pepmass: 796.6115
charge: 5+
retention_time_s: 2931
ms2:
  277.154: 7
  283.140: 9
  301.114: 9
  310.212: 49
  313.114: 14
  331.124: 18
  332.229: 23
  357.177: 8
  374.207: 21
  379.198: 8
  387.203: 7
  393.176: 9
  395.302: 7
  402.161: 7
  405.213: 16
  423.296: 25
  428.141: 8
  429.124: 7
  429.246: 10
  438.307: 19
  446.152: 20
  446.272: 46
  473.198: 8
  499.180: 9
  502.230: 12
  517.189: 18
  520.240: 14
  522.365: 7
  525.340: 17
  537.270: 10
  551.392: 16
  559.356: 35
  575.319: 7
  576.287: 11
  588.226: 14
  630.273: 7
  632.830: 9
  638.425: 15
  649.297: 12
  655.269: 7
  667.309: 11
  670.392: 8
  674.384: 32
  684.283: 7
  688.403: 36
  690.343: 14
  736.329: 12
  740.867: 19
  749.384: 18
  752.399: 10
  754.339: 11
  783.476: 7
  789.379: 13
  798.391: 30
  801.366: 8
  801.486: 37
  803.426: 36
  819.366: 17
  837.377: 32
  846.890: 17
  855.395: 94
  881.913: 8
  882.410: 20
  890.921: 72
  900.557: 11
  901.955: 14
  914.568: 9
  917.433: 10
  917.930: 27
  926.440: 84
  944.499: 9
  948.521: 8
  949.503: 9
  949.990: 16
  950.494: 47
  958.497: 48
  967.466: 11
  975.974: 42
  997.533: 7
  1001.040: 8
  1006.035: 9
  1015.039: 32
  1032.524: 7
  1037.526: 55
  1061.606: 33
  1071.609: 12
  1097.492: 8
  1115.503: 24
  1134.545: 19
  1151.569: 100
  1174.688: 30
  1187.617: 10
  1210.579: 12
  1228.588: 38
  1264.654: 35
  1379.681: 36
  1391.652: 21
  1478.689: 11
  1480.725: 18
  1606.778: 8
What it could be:
1) EKFDFSTPYIYSKPVLIVAADNTDINSFEDINGKK (high, 99%)
PTMs: none; Theoretical neutral mass: 3977.9939 Da; Precursor mass error: +6.8 ppm; Cleavages seen: 26 of 34; Source protein: ABC transporter, substrate-binding protein, family 3 (RIL182_00217, C7GCP2); Residues: 134-168; Measured neutral mass: 3978.021 Da
Matched peaks: 1151.57 y10+; 855.40 b7+; 926.44 y17++; 890.92 y16++; 1037.53 y9+; 310.21 PVL internal; 958.50 b16++; 950.49 y8+; 446.27 y4+; 975.97 y18++; 1228.59 b10+; 1379.68 y12+; 803.43 y7+; 1264.65 y11+; 559.36 y5+; 837.38 b7-H2O+; 1015.04 b17++; 674.38 y6+; 917.93 y17-NH3++; 423.30 PVLI internal; 1115.50 b9+; 332.23 y3+; 374.21 PYI internal; 1391.65 b11+; 882.41 y16-NH3++; 446.15 DNTD internal; 1134.55 y10-NH3+; 438.31 KPVL internal; 740.87 y13++; 331.12 DNT internal; 1480.73 y13+; 846.89 y15-NH3++; 949.99 b16-NH3++; 405.21 b3+; 901.96 b15++; 690.34 y12++; 313.11 DNT-H2O internal; 520.24 b4+; 789.38 y14-NH3++; 502.23 b4-H2O+; 1210.58 b10-H2O+; 736.33 b6-H2O+; 649.30 b5-H2O+; 667.31 b5+; 576.29 y10++; 967.47 y18-NH3++; 1478.69 b12+; 754.34 b6+; 537.27 PYIY internal; 917.43 y17-H2O++; 752.40 PYIYSK internal; 429.25 y4-NH3+; 632.83 y11++; 301.11 ADN internal; 1006.04 b17-H2O++; 881.91 y16-H2O++; 1097.49 b9-H2O+; 1606.78 b13+; 357.18 VAAD internal; 379.20 YSK internal; 402.16 ADNT internal; 277.15 YI internal; 1032.52 y19++; 387.20 b3-H2O+; 522.37 PVLIV internal

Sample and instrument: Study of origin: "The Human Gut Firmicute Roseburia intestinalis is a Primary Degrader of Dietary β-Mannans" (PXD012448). Organism: Roseburia intestinalis L1-82. Enzymatic digestion was performed using trypsin. Instrument and fragmentation method: Q Exactive, HCD.